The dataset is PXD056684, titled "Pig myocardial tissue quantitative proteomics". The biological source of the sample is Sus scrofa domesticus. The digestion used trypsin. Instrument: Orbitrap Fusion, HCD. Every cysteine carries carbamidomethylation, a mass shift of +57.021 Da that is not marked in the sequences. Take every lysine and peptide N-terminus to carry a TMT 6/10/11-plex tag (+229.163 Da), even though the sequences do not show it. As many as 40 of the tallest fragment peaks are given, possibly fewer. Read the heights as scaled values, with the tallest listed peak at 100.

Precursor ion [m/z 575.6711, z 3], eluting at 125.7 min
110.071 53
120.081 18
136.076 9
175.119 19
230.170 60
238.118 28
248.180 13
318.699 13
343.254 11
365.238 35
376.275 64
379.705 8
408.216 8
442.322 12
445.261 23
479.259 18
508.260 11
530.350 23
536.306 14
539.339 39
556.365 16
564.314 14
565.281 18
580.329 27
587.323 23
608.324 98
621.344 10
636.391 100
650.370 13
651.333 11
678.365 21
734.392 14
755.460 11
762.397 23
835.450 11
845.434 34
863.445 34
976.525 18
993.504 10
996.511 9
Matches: {"SAGYPGTLIPYK": 0.99}
Mods: only the fixed ones
Error: +0.0 ppm
Measured neutral mass: 1723.991 Da
Residues the ladder does not order: S1-G3, P5-G6
Fragment ions:
| m/z | ion |
|---|---|
| 136.076 | Y immonium |
| 230.170 | tag ion |
| 318.699 | y3++ |
| 376.275 | y1 |
| 445.261 | b3 |
| 539.339 | y2 |
| 580.329 | a4 |
| 608.324 | b4 |
| 636.391 | y3 |
| 762.397 | b6 |
| 835.450 | a7 |
| 845.434 | b7-H2O |
| 863.445 | b7 |
| 976.525 | b8 |